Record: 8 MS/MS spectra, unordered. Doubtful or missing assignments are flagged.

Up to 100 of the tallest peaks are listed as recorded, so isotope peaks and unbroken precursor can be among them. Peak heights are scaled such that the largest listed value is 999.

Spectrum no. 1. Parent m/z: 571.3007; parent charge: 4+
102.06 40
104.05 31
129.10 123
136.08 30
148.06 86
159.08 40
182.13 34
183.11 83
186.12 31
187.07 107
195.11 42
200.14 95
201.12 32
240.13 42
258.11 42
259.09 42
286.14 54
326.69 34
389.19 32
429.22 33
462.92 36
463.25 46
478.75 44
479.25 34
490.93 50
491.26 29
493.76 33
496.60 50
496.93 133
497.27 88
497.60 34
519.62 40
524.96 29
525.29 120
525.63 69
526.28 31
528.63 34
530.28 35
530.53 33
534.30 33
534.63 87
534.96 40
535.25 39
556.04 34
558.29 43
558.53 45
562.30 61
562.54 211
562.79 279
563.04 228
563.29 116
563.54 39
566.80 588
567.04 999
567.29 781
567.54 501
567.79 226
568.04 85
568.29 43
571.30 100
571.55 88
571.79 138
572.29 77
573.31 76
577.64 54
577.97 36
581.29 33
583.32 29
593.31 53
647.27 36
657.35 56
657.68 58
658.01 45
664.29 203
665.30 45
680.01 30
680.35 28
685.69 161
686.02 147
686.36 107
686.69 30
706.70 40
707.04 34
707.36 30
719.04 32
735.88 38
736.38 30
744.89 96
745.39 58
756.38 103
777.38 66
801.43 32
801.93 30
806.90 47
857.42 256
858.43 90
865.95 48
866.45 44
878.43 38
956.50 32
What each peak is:
567.04: prec-NH3^4
567.29: prec-NH3^4+i
566.80: prec-H2O^4
567.54: prec-NH3^4+2i
567.79: prec-NH3^4+3i
664.29: y5
685.69: y17^3
686.02: y17^3+i
686.36: y17^3+2i
571.30: prec^4
744.89: b13-NH3^2
200.14: a2
571.55: prec^4+i
148.06: y1
777.38: y6
745.39: b13-NH3^2+i
865.95: b15-NH3^2
806.90: y13^2
665.30: y5+i
866.45: b15-NH3^2+i
258.11: y2-H2O
259.09: y2-NH3
102.06: imm(E)
535.25: y4
878.43: y7
647.27: y5-NH3
326.69: b6-H2O^2
389.19: internal-EKM
801.43: b14-NH3^2
186.12: internal-GK
104.05: imm(M)
686.69: y17^3+3i
801.93: b14-NH3^2+i
136.08: imm(Y)
583.32: b15^3
Putative peptide: QVGKEKGKYKEETIEKMQE - very high

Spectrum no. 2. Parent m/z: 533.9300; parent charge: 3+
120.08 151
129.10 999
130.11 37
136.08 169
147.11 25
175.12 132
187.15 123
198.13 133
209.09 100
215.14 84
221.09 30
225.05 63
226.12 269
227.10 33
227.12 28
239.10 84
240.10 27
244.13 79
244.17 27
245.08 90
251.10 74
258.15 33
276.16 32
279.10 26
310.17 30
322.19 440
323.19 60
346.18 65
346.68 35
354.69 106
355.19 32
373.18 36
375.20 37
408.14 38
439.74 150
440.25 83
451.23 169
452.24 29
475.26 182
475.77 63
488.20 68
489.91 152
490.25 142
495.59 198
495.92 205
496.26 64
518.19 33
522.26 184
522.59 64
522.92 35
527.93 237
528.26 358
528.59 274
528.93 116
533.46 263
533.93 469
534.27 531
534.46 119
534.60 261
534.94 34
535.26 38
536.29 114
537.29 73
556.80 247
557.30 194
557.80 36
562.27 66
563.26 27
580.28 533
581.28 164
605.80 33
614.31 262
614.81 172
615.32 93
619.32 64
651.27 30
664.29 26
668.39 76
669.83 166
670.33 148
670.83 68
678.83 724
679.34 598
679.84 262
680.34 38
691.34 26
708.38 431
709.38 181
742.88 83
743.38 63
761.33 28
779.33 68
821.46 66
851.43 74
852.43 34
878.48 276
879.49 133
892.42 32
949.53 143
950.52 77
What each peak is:
678.83: y11^2
679.34: y11^2+i
580.28: y4
534.27: internal-KEEF
533.93: prec^3
322.19: y2
708.38: y5
528.26: prec-NH3^3
878.48: y7
528.59: prec-NH3^3+i
226.12: y3^2
614.31: y10^2
679.84: y11^2+2i
556.80: y9^2
527.93: prec-H2O^3
495.92: y12^3+i
495.59: y12^3
557.30: y9^2+i
475.26: y8^2
709.38: y5+i
614.81: y10^2+i
136.08: imm(Y)
451.23: y3
669.83: y11-H2O^2
581.28: y4+i
120.08: imm(F)
439.74: y7^2
670.33: y11-H2O^2+i
949.53: y8
879.49: y7+i
175.12: y1
528.93: prec-NH3^3+2i
354.69: y5^2
615.32: y10^2+2i
245.08: internal-ED
742.88: y12^2
440.25: y7^2+i
244.13: b2
251.10: internal-DY-CO
488.20: b4
779.33: b7
670.83: y11-H2O^2+2i
562.27: y4-H2O
821.46: y6
346.18: y5-NH3^2
496.26: y12^3+2i
743.38: y12^2+i
475.77: y8^2+i
323.19: y2+i
408.14: internal-EDY
680.34: y11^2+3i
373.18: b3
557.80: y9^2+2i
346.68: y5-NH3^2+i
227.10: b2-NH3
605.80: y10-NH3^2
258.15: internal-KE
355.19: y5^2+i
892.42: b8
651.27: b5
452.24: y3+i
761.33: b7-H2O
279.10: internal-DY
Putative peptide: N[+0.9840]KEDYAGLKEEFR - very high

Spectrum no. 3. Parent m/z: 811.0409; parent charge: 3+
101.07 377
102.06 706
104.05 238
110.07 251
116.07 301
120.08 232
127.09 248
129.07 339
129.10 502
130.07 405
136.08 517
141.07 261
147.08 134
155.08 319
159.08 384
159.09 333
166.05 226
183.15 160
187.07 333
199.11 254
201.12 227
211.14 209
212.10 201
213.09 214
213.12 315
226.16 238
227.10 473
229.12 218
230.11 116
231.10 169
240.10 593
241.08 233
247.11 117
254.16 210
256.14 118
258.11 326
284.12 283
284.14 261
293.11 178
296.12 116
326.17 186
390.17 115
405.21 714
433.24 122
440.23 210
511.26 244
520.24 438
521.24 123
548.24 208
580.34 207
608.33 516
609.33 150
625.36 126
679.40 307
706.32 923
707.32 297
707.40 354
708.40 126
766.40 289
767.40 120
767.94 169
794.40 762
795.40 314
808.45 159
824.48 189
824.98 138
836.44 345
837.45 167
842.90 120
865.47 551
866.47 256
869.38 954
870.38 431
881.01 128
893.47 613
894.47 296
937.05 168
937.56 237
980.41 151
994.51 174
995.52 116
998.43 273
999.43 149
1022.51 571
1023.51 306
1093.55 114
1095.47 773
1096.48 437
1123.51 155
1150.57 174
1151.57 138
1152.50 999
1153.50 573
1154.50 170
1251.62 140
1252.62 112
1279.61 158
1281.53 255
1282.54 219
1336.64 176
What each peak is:
1152.50: y9
869.38: y6
706.32: y5
1095.47: y8
794.40: b7
405.21: y3
102.06: y1-H2O
893.47: b8
240.10: internal-EQ-H2O
1153.50: y9+i
1022.51: b9
865.47: a8
136.08: imm(Y)
608.33: internal-PRAPW
227.10: internal-EP
520.24: y4
1096.48: y8+i
870.38: y6+i
159.08: a2
101.07: imm(Q)
707.40: internal-PRAPWV
159.09: imm(W)
187.07: b2
258.11: internal-EQ
155.08: internal-GP
795.40: b7+i
1023.51: b9+i
707.32: y5+i
894.47: b8+i
766.40: a7
284.12: b3
998.43: y7
284.14: internal-PW
866.47: a8+i
1281.53: y10
199.11: internal-EP-CO
127.09: internal-GP-CO
511.26: b5
201.12: internal-VE-CO
1282.54: y10+i
229.12: internal-VE
440.23: b4
254.16: internal-PR
548.24: y8^2
212.10: b4-NH3^2
293.11: internal-EY
1336.64: b12
1150.57: b10
994.51: a9
1154.50: y9+2i
231.10: y2-H2O
1279.61: b11
980.41: y7-H2O
609.33: internal-PRAPW+i
999.43: y7+i
1251.62: a11
1151.57: b10+i
708.40: internal-PRAPWV+i
521.24: y4+i
767.40: a7+i
256.14: internal-PW-CO
995.52: a9+i
230.11: internal-EQ-CO
390.17: internal-PEY
1252.62: a11+i
Putative peptide: GEPRAPWVEQEGPEYWDRET - very high

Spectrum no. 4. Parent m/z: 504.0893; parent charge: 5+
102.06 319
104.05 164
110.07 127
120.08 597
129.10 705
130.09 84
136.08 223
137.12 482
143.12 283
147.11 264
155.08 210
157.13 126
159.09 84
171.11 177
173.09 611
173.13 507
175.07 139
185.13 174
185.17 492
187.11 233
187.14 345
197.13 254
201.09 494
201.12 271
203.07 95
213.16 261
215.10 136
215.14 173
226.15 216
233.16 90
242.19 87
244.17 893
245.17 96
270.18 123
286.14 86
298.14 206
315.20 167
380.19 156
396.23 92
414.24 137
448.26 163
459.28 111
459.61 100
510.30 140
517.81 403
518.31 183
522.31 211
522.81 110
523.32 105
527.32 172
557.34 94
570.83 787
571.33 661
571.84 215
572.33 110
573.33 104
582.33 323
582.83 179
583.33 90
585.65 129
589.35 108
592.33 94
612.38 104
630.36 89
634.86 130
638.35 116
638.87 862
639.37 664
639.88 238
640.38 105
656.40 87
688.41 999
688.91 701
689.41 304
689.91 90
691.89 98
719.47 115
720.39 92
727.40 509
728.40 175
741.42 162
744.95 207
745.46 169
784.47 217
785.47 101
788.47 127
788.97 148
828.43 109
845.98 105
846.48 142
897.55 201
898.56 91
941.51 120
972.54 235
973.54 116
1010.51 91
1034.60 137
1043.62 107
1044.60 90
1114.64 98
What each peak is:
688.41: y12^2
244.17: y2
638.87: y11^2
129.10: y1-H2O
688.91: y12^2+i
639.37: y11^2+i
173.09: a2
727.40: b7
201.09: b2
517.81: y9^2
582.33: y10^2
102.06: imm(E)
689.41: y12^2+2i
147.11: y1
639.88: y11^2+2i
784.47: y7
226.15: y2-H2O
744.95: y13^2
897.55: y8
518.31: y9^2+i
582.83: y10^2+i
728.40: b7+i
745.46: y13^2+i
315.20: y3
380.19: internal-IEH
788.97: y14^2+i
846.48: y15^2+i
1034.60: y9
414.24: internal-KGLD
110.07: imm(H)
788.47: y14^2
459.28: y12^3
845.98: y15^2
640.38: y11^2+3i
785.47: y7+i
245.17: y2+i
557.34: y5
1010.51: b10-H2O
583.33: y10^2+2i
689.91: y12^2+3i
630.36: y11-NH3^2
656.40: y6
286.14: internal-GLD
130.09: y1-NH3
Putative peptide: AELKGLDVDSLVIEHIQVNKAPK - very high

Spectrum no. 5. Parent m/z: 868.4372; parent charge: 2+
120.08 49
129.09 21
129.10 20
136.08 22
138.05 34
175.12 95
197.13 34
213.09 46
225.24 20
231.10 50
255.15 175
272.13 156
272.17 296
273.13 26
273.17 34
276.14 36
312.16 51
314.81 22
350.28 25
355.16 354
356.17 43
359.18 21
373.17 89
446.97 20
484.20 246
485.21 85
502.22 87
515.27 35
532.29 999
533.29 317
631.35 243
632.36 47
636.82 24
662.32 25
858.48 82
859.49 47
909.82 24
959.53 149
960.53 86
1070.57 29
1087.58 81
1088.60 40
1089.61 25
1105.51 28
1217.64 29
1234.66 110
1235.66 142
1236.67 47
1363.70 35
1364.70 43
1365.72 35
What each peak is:
532.29: y4
355.16: b3-H2O
533.29: y4+i
272.17: y2
484.20: b4-H2O
631.35: y5
255.15: y2-NH3
272.13: b2
959.53: y8
1235.66: y10+i
1234.66: y10
175.12: y1
373.17: b3
502.22: b4
960.53: y8+i
485.21: b4-H2O+i
858.48: y7
1087.58: y9
231.10: internal-TE
120.08: imm(F)
1236.67: y10+2i
632.36: y5+i
859.49: y7+i
213.09: internal-TE-H2O
1364.70: y11+i
356.17: b3-H2O+i
276.14: internal-FQ
515.27: y4-NH3
1363.70: y11
197.13: internal-VP
273.17: y2+i
1070.57: y9-NH3
1217.64: y10-NH3
1105.51: b9
273.13: b2+i
136.08: imm(Y)
Putative peptide: [+43.0058]-DLTEFQTNLVPYPR - very high

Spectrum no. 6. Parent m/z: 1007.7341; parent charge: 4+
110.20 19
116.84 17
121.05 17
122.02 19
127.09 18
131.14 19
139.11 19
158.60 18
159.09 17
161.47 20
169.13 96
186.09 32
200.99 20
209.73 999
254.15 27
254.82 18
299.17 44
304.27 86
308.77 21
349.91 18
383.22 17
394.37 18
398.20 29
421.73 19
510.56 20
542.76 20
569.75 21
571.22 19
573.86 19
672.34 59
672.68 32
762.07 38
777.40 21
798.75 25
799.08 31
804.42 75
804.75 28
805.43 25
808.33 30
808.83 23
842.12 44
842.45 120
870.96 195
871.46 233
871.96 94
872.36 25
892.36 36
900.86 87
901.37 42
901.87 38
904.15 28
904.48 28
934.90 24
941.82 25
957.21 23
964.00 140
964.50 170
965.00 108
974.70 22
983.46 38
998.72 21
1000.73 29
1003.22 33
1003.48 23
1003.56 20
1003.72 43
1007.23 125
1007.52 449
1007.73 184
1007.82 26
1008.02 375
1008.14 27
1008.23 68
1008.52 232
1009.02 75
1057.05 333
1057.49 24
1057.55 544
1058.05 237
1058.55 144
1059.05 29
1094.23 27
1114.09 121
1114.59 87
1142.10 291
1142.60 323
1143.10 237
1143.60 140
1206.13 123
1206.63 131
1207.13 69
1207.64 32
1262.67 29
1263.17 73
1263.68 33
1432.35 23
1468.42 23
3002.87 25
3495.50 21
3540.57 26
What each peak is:
1057.55: y18^2+i
1057.05: y18^2
1142.60: y20^2+i
1142.10: y20^2
1143.10: y20^2+2i
1058.05: y18^2+2i
871.46: y15^2+i
870.96: y15^2
1007.73: prec^4
964.50: y16^2+i
1058.55: y18^2+3i
964.00: y16^2
1143.60: y20^2+3i
1206.63: y21^2+i
1206.13: y21^2
842.45: y14^2
965.00: y16^2+2i
871.96: y15^2+2i
804.42: y21^3
1263.17: y22^2+i
1207.13: y21^2+2i
842.12: y22^3
299.17: internal-GQL
1003.72: prec-NH3^4+i
1263.68: y22^2+2i
1003.22: prec-H2O^4
1207.64: y21^2+3i
1262.67: y22^2
804.75: y21^3+i
254.15: internal-GPV
1003.48: prec-NH3^4
159.09: imm(W)
Putative peptide: SC[+57.0215]QGDSGGPVVC[+57.0215]N[+0.9840]GQLQGIVSWGYGC[+57.0215]AQKRRPGVYTK - very low; alternatively SC[+57.0215]QGDSGGPVVC[+57.0215]NGQLQGIVSWGYGC[+57.0215]AQKRRPGVYTK picked at isotope +1 - very low

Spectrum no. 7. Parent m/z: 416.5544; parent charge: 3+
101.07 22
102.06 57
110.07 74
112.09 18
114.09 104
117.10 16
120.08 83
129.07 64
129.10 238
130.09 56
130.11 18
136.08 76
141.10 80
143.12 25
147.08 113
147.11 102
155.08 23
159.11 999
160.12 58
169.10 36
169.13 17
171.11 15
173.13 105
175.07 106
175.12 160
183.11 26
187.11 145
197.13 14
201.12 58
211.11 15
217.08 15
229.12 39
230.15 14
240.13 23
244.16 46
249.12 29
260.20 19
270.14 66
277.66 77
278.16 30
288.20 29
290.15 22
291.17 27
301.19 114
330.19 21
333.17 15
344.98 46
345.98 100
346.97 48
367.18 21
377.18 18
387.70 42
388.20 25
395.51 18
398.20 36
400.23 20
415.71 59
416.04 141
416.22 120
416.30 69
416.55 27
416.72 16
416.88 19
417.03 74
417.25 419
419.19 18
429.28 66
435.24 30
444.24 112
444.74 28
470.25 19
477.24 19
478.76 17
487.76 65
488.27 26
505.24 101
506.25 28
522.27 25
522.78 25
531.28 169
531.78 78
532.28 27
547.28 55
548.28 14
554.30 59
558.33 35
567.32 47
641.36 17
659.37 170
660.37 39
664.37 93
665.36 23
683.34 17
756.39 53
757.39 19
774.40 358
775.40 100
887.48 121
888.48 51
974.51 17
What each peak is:
159.11: a2
774.40: y7
129.10: y1-H2O
659.37: y6
531.28: y10^2
187.11: b2
887.48: y8
416.22: internal-TEKG
301.19: y3
147.08: internal-SS-CO
444.24: y8^2
175.07: internal-SS
173.13: internal-SL-CO
147.11: y1
775.40: y7+i
531.78: y10^2+i
429.28: y4
487.76: y9^2
201.12: internal-SL
160.12: a2+i
102.06: imm(E)
130.09: y1-NH3
756.39: y7-H2O
888.48: y8+i
244.16: y2
387.70: y7^2
660.37: y6+i
229.12: internal-LD
169.10: b2-H2O
558.33: y5
435.24: y8-H2O^2
444.74: y8^2+i
532.28: y10^2+2i
416.55: prec^3
183.11: internal-SL-H2O
388.20: y7^2+i
522.27: y10-H2O^2
522.78: y10-H2O^2+i
155.08: internal-GP
330.19: y6^2
416.88: prec^3+i
757.39: y7-H2O+i
130.11: y1-H2O+i
478.76: y9-H2O^2
641.36: y6-H2O
974.51: y9
217.08: internal-DT
Putative peptide: SVSSLDTEKGPK - very high

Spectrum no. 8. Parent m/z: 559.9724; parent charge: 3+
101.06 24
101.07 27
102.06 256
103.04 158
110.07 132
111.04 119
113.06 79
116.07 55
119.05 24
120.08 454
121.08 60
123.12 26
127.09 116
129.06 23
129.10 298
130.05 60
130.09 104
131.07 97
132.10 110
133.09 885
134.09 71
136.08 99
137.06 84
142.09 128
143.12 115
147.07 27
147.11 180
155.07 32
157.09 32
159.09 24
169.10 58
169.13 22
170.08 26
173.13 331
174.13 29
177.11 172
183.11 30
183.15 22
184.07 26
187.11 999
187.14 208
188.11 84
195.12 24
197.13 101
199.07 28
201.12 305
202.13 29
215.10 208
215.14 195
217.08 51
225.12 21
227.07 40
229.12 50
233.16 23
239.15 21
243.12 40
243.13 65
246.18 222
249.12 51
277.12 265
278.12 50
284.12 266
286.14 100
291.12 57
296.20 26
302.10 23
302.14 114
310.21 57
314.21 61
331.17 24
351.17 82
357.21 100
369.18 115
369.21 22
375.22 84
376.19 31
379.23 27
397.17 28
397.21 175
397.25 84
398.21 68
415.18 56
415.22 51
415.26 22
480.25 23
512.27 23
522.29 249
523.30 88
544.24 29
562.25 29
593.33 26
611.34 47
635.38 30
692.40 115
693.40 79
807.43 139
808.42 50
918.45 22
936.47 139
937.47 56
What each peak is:
187.11: a2
120.08: imm(F)
129.10: y1-H2O
284.12: b3-H2O
102.06: imm(E)
522.29: y4
246.18: y2
215.10: b2
147.11: y1
397.21: b4-H2O
807.43: y7
936.47: y8
692.40: y6
302.14: b3
130.09: y1-NH3
357.21: y3-H2O
286.14: internal-DGI
523.30: y4+i
188.11: a2+i
375.22: y3
693.40: y6+i
398.21: b4-H2O+i
314.21: internal-SIL
121.08: imm(F)+i
937.47: y8+i
415.18: internal-IEDG
415.22: b4
808.42: y7+i
611.34: b6-H2O
376.19: internal-FEV
635.38: y5
296.20: internal-SIL-H2O
302.10: internal-EDG
918.45: y8-H2O
415.26: internal-SILT
Putative peptide: DVSILTIEDGIFEVK - very high

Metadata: Origin (species): Homo sapiens. Dissociation method: HCD.